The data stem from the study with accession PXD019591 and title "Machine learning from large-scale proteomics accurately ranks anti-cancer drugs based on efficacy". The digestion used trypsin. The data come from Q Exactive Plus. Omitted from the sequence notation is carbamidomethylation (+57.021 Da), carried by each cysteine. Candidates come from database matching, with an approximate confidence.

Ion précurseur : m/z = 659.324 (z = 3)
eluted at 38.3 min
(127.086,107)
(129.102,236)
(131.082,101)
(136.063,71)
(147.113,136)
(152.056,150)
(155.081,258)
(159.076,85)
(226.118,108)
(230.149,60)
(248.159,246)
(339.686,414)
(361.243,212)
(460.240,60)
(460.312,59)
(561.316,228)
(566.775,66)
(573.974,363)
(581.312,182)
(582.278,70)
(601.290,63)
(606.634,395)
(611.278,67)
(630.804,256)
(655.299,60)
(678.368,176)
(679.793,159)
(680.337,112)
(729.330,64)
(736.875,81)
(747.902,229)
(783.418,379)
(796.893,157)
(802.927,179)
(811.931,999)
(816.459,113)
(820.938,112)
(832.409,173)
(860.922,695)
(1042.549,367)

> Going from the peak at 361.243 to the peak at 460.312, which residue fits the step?
Subtraction gives 99.069, which matches the residue mass of valine (V) (99.068).

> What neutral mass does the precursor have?
Computed: 1974.950 Da. Method: (m/z − 1.00728) × 3.

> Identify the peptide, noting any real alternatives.
GTPGAGGRLS[Phospho]PENNQVLTK (high, 99%)

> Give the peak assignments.
y1 (147.113); y2 (248.159); y3 (361.243); y4 (460.312); y7 (816.459); y9 (1042.549); y14^2 (796.893); y15^2 (832.409); y16^2 (860.922); y17^3 (606.634); b2 (159.076); y1-18 (129.102); y2-18 (230.149); y14-98^2 (747.902); y15-98^2 (783.418); y16-98^2 (811.931); a2 (131.082); int. PG-28 (127.086); int. PG (155.081); int. PGA (226.118)